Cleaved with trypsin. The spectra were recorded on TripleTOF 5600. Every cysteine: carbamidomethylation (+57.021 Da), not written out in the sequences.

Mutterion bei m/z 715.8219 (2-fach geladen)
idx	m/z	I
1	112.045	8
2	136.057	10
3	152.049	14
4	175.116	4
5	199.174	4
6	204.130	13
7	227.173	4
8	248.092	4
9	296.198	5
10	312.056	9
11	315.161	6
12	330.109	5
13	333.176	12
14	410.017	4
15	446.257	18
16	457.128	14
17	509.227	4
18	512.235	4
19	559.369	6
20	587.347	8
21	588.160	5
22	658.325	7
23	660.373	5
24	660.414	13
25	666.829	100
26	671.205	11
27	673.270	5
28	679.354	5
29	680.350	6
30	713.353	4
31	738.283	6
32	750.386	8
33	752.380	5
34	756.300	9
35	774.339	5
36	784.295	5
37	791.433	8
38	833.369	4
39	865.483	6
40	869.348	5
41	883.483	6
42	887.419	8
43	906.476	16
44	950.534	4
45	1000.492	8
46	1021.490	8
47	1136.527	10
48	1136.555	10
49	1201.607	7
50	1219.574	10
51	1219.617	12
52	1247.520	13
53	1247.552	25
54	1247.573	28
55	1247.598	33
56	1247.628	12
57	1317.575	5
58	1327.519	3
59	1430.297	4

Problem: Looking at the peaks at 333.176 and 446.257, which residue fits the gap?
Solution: A residue mass of 113.084, that of leucine or isoleucine (L/I), matches the observed gap of 113.081.

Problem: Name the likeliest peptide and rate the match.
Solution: LT(ph)DDDMTIIEGK (prob. 99%)

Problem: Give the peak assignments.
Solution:
mz,ion
666.829,parent-98^2
446.257,y4
906.476,y8
204.130,y2
333.176,y3
1136.527,y10
1219.574,y11-98
1021.490,y9
791.433,y7
315.161,y3-18

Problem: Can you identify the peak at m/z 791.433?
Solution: What appears at m/z 791.433 is y7, namely the last 7 residues (MTIIEGK), charge 1+.